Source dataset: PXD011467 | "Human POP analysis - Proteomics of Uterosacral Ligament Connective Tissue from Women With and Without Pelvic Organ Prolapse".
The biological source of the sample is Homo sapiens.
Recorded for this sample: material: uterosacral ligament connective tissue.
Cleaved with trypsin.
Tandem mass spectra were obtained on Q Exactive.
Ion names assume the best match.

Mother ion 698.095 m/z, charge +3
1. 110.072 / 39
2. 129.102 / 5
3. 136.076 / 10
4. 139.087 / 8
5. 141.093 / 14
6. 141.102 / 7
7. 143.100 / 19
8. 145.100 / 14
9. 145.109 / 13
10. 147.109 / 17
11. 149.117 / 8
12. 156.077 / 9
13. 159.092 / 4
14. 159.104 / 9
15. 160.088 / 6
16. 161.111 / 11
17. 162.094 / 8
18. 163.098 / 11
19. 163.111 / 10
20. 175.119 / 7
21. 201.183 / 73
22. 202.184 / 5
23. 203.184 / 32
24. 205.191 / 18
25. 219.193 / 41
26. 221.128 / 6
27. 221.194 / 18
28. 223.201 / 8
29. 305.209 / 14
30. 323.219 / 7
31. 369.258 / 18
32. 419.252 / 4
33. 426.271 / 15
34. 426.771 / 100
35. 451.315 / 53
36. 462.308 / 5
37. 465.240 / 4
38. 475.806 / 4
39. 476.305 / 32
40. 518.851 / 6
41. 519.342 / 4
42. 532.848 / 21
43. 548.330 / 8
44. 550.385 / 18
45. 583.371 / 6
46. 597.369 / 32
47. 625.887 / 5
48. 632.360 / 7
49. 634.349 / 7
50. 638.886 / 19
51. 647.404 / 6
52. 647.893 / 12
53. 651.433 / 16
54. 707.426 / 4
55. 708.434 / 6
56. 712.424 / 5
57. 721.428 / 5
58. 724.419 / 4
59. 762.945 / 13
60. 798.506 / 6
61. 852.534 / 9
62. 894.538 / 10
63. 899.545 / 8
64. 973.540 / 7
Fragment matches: y1 +K(itraq8) = 451.315, y2 +V = 550.385, y3 +T = 651.433, y4 +F = 798.506, y5 +T = 899.545, b1++ +(itraq8)-K(itraq8) = 369.258, b2 +D = 852.534, b2++ = 426.771, b3++ +V = 476.305, b4++ +L = 532.848, b5++ +E = 597.369, b6++ +T = 647.893, b7++ +F = 721.428, b6-H2O++ = 638.886, b7-H2O++ = 712.424, b8-H2O++ = 762.945, tag ion = 305.209
Leading candidate: (itraq8)-K(itraq8)DVLETFTVK(itraq8) (0.99)
PTMs: an iTRAQ 8-plex tag on the N-terminus, an iTRAQ 8-plex tag on K1 and an iTRAQ 8-plex tag on K10 | Elemental formula: C75[13C]21H162N21[15N]3O26 | Calculated monoisotopic mass: 2091.2708 Da | Matched intensity: 41% | From protein: CD9 antigen (CD9, P21926) | Location: 170-179 | Precursor neutral mass: 2091.263 Da | Residues the ladder does not order: none